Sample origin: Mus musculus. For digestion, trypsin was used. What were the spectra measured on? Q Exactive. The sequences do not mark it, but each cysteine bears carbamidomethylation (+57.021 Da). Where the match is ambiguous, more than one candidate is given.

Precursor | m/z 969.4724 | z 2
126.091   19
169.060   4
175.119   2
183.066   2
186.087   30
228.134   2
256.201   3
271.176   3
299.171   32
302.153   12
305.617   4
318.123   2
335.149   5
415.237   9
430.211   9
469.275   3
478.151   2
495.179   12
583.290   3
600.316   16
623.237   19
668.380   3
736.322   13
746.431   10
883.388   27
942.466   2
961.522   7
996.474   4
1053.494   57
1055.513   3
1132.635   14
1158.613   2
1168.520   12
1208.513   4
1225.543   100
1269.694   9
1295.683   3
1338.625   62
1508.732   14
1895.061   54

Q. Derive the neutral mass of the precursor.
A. 1936.930 Da, obtained as 2 × (m/z − 1.00728).

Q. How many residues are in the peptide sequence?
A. It has 16 residues.

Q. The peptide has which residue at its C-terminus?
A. The residue is arginine (R).

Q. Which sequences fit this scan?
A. ANIMK[Acetyl]LGDGLFLQCCR
Reliability: 99%

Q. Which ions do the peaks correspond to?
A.
126.091  imm(K(ac)-NH3)
169.060  b2-NH3
175.119  y1
186.087  b2
228.134  int. NI
271.176  a3
299.171  b3
302.153  int. MK[Acetyl]
318.123  y2-NH3
335.149  y2
415.237  int. IMK[Acetyl]
430.211  b4
478.151  y3-NH3
495.179  y3
583.290  b5-NH3
600.316  b5
623.237  y4
736.322  y5
883.388  y6
942.466  b9
996.474  y7
1053.494  y8
1168.520  y9
1208.513  y10-NH3
1225.543  y10
1338.625  y11
1508.732  y12